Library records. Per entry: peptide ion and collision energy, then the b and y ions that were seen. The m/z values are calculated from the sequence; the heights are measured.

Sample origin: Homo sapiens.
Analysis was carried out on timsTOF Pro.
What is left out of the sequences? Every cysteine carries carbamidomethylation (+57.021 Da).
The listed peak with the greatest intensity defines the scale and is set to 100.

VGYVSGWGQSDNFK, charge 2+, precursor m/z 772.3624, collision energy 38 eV
productMz=320.160 abundance=43 ann=b3
productMz=419.229 abundance=52 ann=b4
productMz=523.251 abundance=59 ann=y4
productMz=610.283 abundance=100 ann=y5
productMz=749.362 abundance=71 ann=b7
productMz=795.363 abundance=67 ann=y7
productMz=806.383 abundance=33 ann=b8
productMz=981.442 abundance=51 ann=y8
productMz=1038.464 abundance=50 ann=y9
productMz=1125.496 abundance=75 ann=y10
productMz=1224.564 abundance=42 ann=y11
productMz=1250.544 abundance=17 ann=b12

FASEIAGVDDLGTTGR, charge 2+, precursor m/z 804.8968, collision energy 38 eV
productMz=219.113 abundance=7 ann=b2
productMz=232.140 abundance=8 ann=y2
productMz=306.145 abundance=13 ann=b3
productMz=333.188 abundance=5 ann=y3
productMz=434.236 abundance=13 ann=y4
productMz=435.187 abundance=28 ann=b4
productMz=491.257 abundance=16 ann=y5
productMz=548.271 abundance=25 ann=b5
productMz=604.341 abundance=8 ann=y6
productMz=619.309 abundance=4 ann=b6
productMz=676.330 abundance=18 ann=b7
productMz=719.368 abundance=25 ann=y7
productMz=775.398 abundance=4 ann=b8
productMz=834.395 abundance=70 ann=y8
productMz=890.425 abundance=1 ann=b9
productMz=933.464 abundance=16 ann=y9
productMz=990.485 abundance=100 ann=y10
productMz=1005.452 abundance=3 ann=b10
productMz=1061.522 abundance=94 ann=y11
productMz=1118.536 abundance=4 ann=b11
productMz=1174.606 abundance=30 ann=y12
productMz=1175.558 abundance=5 ann=b12
productMz=1276.606 abundance=1 ann=b13
productMz=1303.649 abundance=13 ann=y13
productMz=1390.681 abundance=7 ann=y14

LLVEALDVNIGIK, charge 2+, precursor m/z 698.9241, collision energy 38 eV
productMz=260.197 abundance=84 ann=y2
productMz=526.324 abundance=59 ann=b5
productMz=639.408 abundance=89 ann=b6
productMz=643.414 abundance=80 ann=y6
productMz=754.435 abundance=49 ann=b7
productMz=758.441 abundance=50 ann=y7
productMz=871.525 abundance=100 ann=y8
productMz=1137.651 abundance=16 ann=b11
productMz=1250.735 abundance=100 ann=b12
productMz=1283.757 abundance=62 ann=y12

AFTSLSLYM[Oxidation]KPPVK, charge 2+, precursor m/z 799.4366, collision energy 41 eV
productMz=440.287 abundance=68 ann=y4
productMz=520.277 abundance=89 ann=b5
productMz=568.382 abundance=80 ann=y5
productMz=715.417 abundance=66 ann=y6
productMz=720.393 abundance=58 ann=b7
productMz=878.480 abundance=72 ann=y7
productMz=883.456 abundance=63 ann=b8
productMz=991.565 abundance=100 ann=y8
productMz=1078.597 abundance=75 ann=y9
productMz=1191.681 abundance=73 ann=y10
productMz=1278.713 abundance=69 ann=y11

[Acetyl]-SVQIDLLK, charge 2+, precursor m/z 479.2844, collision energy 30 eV
productMz=229.118 abundance=44 ann=b2
productMz=260.197 abundance=37 ann=y2
productMz=357.177 abundance=32 ann=b3
productMz=373.281 abundance=68 ann=y3
productMz=470.261 abundance=24 ann=b4
productMz=488.308 abundance=100 ann=y4
productMz=729.451 abundance=17 ann=y6
productMz=828.519 abundance=40 ann=y7